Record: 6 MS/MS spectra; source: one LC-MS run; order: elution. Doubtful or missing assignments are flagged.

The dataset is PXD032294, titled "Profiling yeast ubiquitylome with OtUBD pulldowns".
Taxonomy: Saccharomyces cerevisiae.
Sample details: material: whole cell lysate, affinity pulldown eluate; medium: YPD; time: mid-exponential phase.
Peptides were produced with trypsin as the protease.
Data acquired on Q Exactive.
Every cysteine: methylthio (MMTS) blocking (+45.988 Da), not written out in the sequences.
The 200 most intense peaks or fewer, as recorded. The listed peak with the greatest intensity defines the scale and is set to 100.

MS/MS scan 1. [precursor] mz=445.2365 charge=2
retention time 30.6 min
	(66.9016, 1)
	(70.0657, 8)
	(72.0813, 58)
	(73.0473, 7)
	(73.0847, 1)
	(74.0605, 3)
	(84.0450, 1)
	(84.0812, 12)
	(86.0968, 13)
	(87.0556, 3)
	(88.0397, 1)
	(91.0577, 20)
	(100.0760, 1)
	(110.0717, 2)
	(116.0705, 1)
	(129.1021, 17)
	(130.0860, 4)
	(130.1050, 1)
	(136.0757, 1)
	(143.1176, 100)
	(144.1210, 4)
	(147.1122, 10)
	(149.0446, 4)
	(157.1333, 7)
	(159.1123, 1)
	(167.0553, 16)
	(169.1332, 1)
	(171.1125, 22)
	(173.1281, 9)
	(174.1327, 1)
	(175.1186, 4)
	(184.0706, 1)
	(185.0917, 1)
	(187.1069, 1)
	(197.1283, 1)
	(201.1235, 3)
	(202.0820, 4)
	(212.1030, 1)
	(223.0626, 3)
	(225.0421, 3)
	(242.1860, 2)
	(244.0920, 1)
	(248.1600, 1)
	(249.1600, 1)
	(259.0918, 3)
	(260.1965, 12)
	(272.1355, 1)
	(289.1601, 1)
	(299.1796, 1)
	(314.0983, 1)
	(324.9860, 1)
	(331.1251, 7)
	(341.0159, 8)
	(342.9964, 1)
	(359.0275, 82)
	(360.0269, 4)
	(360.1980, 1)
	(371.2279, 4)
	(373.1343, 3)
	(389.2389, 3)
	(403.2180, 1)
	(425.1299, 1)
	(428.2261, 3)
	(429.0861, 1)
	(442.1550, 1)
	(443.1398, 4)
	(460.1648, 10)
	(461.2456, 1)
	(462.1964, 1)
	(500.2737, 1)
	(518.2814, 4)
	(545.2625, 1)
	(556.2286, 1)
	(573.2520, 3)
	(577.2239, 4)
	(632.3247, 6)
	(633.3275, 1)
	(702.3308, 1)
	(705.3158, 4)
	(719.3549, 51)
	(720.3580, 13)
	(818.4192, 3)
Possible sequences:
#1 AVSNEELK - almost certain, 99%
Modified residues: none
Precursor error: +3.6 ppm
From protein: Alanine--tRNA ligase, mitochondrial (ALA1, P40825)
Protein's organism: Saccharomyces cerevisiae
Ions assigned: 72.0813 (Imm-V) | 73.0847 (Imm-V M+1) | 84.0450 (Imm-E-H2O) | 84.0812 (Imm-K-NH3) | 86.0968 (Imm-L/I) | 87.0556 (Imm-N) | 129.1021 (y1-H2O+) | 130.0860 (y1-NH3+) | 130.1050 (y1-H2O+ M+1) | 143.1176 (a2+) | 144.1210 (a2+ M+1) | 147.1122 (y1+) | 159.1123 (VS-CO internal) | 171.1125 (b2+) | 184.0706 (SN-H2O internal) | 187.1069 (VS internal) | 202.0820 (SN internal) | 242.1860 (y2-H2O+) | 244.0920 (NE internal) | 259.0918 (EE internal) | 260.1965 (y2+) | 331.1251 (SNE internal) | 371.2279 (y3-H2O+) | 373.1343 (NEE internal) | 389.2389 (y3+) | 460.1648 (SNEE internal) | 500.2737 (y4-H2O+) | 518.2814 (y4+) | 632.3247 (y5+) | 633.3275 (y5+ M+1) | 702.3308 (y6-NH3+) | 719.3549 (y6+) | 720.3580 (y6+ M+1) | 818.4192 (y7+)

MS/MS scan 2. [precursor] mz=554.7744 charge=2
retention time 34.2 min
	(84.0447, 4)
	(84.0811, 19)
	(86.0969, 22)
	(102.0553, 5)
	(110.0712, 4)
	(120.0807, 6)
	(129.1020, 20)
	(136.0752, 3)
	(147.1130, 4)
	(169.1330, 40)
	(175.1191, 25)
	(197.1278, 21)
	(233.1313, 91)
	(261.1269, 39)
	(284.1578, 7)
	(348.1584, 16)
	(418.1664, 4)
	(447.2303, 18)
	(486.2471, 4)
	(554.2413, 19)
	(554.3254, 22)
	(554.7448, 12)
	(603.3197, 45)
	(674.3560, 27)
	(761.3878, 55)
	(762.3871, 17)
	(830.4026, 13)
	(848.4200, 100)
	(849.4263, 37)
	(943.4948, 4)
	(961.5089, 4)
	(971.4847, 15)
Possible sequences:
#1 M(ox)LSSAGVNSAR - almost certain, 99%
Modified residues: oxidation on M1
Precursor error: -0.0 ppm
From protein: Protein transport protein SFT2 (SFT2, P38166)
Protein's organism: Saccharomyces cerevisiae
Ions assigned: 86.0969 (Imm-L/I) | 175.1191 (y1+) | 197.1278 (b2-CH4SO+) | 233.1313 (a2+) | 261.1269 (b2+) | 284.1578 (b3-CH4SO+) | 348.1584 (b3+) | 447.2303 (y4+) | 603.3197 (y6+) | 674.3560 (y7+) | 761.3878 (y8+) | 762.3871 (y8+ M+1) | 830.4026 (y9-H2O+) | 848.4200 (y9+) | 849.4263 (y9+ M+1) | 943.4948 (y10-H2O+) | 961.5089 (y10+)

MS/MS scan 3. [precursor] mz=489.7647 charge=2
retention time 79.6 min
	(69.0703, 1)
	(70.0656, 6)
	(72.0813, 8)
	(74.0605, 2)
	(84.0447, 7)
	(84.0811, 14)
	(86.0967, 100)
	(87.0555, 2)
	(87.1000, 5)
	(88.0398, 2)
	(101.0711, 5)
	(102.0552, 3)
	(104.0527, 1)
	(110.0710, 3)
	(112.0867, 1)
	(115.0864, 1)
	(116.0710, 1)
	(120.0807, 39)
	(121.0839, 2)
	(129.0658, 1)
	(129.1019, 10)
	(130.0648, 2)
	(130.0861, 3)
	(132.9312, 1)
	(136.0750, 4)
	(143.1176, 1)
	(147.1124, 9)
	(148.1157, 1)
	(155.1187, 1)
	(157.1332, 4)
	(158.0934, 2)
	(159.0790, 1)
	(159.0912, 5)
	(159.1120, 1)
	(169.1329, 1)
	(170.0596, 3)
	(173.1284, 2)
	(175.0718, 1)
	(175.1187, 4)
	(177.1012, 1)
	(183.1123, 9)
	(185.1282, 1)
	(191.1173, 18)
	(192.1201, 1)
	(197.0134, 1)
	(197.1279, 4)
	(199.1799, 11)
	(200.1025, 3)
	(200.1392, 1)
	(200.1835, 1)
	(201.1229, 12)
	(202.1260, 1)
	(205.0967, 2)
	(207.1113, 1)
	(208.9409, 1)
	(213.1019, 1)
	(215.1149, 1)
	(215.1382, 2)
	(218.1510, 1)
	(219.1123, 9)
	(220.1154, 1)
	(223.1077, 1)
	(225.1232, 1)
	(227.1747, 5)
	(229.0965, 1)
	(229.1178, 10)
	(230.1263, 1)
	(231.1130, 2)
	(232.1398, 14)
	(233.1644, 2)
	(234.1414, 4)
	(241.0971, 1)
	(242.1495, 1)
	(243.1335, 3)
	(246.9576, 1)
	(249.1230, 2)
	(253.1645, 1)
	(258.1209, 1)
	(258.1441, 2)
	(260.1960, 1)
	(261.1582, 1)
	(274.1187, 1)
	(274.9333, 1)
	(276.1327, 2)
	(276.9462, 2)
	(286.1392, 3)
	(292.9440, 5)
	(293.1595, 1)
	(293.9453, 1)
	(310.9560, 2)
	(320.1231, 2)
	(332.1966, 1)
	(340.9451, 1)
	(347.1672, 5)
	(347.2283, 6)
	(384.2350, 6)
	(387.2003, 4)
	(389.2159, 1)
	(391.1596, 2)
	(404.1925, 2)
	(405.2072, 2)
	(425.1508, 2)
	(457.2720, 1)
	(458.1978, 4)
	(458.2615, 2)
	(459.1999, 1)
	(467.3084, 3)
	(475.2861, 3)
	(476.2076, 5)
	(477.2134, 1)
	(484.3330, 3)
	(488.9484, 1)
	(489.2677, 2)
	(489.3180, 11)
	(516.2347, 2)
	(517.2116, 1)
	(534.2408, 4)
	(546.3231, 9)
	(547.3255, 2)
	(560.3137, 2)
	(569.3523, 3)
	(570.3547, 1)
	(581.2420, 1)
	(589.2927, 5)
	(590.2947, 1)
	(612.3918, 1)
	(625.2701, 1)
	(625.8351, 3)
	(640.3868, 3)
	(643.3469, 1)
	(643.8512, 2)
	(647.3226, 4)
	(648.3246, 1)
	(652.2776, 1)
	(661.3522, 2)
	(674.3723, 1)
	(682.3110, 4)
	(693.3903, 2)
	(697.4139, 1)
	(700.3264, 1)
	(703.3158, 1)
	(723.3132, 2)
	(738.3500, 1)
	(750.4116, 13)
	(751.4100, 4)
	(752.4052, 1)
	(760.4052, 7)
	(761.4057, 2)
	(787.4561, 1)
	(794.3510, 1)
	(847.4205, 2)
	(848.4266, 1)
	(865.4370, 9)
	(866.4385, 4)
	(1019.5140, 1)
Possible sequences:
#1 LDGFAQLSK - almost certain, 99%
Modified residues: none
Precursor error: -3.4 ppm
From protein: Protein NUD1 (NUD1, P32336)
Protein's organism: Saccharomyces cerevisiae
Ions assigned: 84.0447 (Imm-Q-NH3) | 84.0811 (Imm-K-NH3) | 86.0967 (Imm-L/I) | 87.1000 (Imm-L/I M+1) | 88.0398 (Imm-D) | 101.0711 (Imm-Q) | 120.0807 (Imm-F) | 121.0839 (Imm-F M+1) | 129.1019 (y1-H2O+) | 130.0861 (y1-NH3+) | 147.1124 (y1+) | 148.1157 (y1+ M+1) | 177.1012 (GF-CO internal) | 191.1173 (FA-CO internal) | 192.1201 (FA-CO internal M+1) | 200.1025 (AQ internal) | 201.1229 (a2+) | 202.1260 (a2+ M+1) | 205.0967 (GF internal) | 219.1123 (FA internal) | 220.1154 (FA internal M+1) | 229.1178 (b2+) | 234.1414 (y2+) | 242.1495 (QL internal) | 258.1441 (a3+) | 276.1327 (GFA internal) | 286.1392 (b3+) | 320.1231 (DGF internal) | 347.2283 (y3+) | 391.1596 (DGFA internal) | 404.1925 (GFAQ internal) | 457.2720 (y4-H2O+) | 458.2615 (y4-NH3+) | 475.2861 (y4+) | 546.3231 (y5+) | 547.3255 (y5+ M+1) | 693.3903 (y6+) | 750.4116 (y7+) | 751.4100 (y7+ M+1) | 847.4205 (y8-H2O+) | 848.4266 (y8-H2O+ M+1) | 865.4370 (y8+) | 866.4385 (y8+ M+1)

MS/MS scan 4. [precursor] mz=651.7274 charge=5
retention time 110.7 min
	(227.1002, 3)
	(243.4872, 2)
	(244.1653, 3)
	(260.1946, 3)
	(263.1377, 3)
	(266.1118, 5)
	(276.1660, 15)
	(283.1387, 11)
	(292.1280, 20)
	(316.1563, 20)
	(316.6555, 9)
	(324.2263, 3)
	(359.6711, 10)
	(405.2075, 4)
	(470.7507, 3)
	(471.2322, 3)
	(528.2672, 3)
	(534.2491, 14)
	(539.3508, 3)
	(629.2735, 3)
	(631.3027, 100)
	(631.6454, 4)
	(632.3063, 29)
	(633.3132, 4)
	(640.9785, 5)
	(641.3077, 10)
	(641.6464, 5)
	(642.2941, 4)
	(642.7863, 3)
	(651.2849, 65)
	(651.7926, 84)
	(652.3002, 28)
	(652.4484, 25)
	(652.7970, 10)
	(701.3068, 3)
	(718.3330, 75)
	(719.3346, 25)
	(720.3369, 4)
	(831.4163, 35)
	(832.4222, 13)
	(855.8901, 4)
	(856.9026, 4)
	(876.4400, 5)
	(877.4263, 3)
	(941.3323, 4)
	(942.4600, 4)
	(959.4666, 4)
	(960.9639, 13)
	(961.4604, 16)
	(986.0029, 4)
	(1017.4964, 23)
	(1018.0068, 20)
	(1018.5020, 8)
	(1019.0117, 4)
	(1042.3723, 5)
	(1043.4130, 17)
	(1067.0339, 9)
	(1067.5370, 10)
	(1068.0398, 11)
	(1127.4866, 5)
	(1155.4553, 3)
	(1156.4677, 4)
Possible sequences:
#1 NPAPMHGHVILGSDHM(ox)PILVYQISPEETR - about even, 60%
#2 NPAPM(ox)HGHVILGSDHMPILVYQISPEETR - less likely, 30%
From protein: Squalene epoxidase ERG1 (ERG1, P32476)
Protein's organism: Saccharomyces cerevisiae
Ions assigned, assuming the first: 227.1002 (PE internal) | 263.1377 (VY internal) | 266.1118 (b3-NH3+) | 276.1660 (y2+) | 283.1387 (b3+) | 292.1280 (YQ internal) | 316.1563 (y5++) | 316.6555 (y5++ M+1) | 324.2263 (PIL internal) | 359.6711 (y6++) | 405.2075 (y3+) | 471.2322 (y8-H2O++) | 534.2491 (y4+) | 631.3027 (y5+) | 632.3063 (y5+ M+1) | 633.3132 (y5+ M+2) | 640.9785 (b18+++) | 641.3077 (b18+++ M+1) | 641.6464 (b18+++ M+2) | 701.3068 (y6-NH3+) | 718.3330 (y6+) | 719.3346 (y6+ M+1) | 720.3369 (y6+ M+2) | 831.4163 (y7+) | 832.4222 (y7+ M+1) | 855.8901 (b16++) | 942.4600 (y8-NH3+) | 959.4666 (y8+) | 960.9639 (b18++) | 961.4604 (b18++ M+1) | 1017.4964 (b19++) | 1018.0068 (b19++ M+1) | 1018.5020 (b19++ M+2) | 1019.0117 (b19++ M+3) | 1067.0339 (b20++) | 1067.5370 (b20++ M+1) | 1068.0398 (b20++ M+2)

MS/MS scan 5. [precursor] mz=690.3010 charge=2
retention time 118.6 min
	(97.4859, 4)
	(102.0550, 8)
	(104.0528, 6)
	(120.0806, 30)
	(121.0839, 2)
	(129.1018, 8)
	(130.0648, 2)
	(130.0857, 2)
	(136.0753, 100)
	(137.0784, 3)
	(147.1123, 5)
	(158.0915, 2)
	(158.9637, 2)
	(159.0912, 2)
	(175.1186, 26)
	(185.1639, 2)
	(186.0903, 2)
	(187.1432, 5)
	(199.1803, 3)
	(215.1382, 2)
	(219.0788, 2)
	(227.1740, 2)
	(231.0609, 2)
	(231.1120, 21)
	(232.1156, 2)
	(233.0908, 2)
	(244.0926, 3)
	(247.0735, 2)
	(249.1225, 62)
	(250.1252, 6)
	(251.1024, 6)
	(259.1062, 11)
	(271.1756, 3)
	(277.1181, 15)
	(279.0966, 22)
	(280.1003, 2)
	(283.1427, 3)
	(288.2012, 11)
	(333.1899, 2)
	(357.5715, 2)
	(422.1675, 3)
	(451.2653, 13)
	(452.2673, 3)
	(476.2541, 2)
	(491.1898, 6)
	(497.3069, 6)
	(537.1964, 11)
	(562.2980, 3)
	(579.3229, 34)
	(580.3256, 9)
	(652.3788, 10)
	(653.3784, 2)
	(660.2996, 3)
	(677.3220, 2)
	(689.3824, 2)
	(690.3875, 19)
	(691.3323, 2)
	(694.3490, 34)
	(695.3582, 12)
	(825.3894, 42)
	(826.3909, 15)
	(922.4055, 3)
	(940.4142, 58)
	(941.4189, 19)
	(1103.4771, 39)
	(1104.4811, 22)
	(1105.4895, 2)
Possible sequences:
#1 EFYDMDQYIR - almost certain, 99%
Modified residues: none
Precursor error: +0.8 ppm
From protein: Casein kinase II subunit alpha (CKA1, P15790)
Protein's organism: Saccharomyces cerevisiae
Ions assigned: 102.0550 (a1+) | 104.0528 (Imm-M) | 120.0806 (Imm-F) | 121.0839 (Imm-F M+1) | 136.0753 (Imm-Y) | 137.0784 (Imm-Y M+1) | 158.0915 (y1-NH3+) | 175.1186 (y1+) | 219.0788 (DM-CO internal) | 244.0926 (DQ internal) | 247.0735 (DM internal) | 249.1225 (a2+) | 250.1252 (a2+ M+1) | 251.1024 (YD-CO internal) | 259.1062 (b2-H2O+) | 271.1756 (y2-NH3+) | 277.1181 (b2+) | 279.0966 (YD internal) | 280.1003 (YD internal M+1) | 288.2012 (y2+) | 422.1675 (b3-H2O+) | 451.2653 (y3+) | 452.2673 (y3+ M+1) | 537.1964 (b4-H2O+) | 562.2980 (y4-NH3+) | 579.3229 (y4+) | 580.3256 (y4+ M+1) | 677.3220 (y5-NH3+) | 694.3490 (y5+) | 695.3582 (y5+ M+1) | 825.3894 (y6+) | 826.3909 (y6+ M+1) | 922.4055 (y7-H2O+) | 940.4142 (y7+) | 941.4189 (y7+ M+1) | 1103.4771 (y8+) | 1104.4811 (y8+ M+1) | 1105.4895 (y8+ M+2)

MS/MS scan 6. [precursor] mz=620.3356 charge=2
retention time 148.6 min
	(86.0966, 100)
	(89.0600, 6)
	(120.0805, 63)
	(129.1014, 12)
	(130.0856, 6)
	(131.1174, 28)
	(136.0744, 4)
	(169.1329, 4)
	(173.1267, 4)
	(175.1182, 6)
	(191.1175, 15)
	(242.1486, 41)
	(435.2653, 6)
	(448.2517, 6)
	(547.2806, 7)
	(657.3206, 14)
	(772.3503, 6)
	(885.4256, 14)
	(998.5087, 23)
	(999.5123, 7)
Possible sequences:
#1 LQILDFDTFK - highly likely, 90%
Modified residues: none
Precursor error: +1.6 ppm
From protein: NET1-associated nuclear protein 1 (NAN1, Q02931)
Protein's organism: Saccharomyces cerevisiae
Ions assigned: 86.0966 (Imm-L/I) | 120.0805 (Imm-F) | 129.1014 (y1-H2O+) | 130.0856 (y1-NH3+) | 242.1486 (b2+) | 657.3206 (y5+) | 772.3503 (y6+) | 885.4256 (y7+) | 998.5087 (y8+) | 999.5123 (y8+ M+1)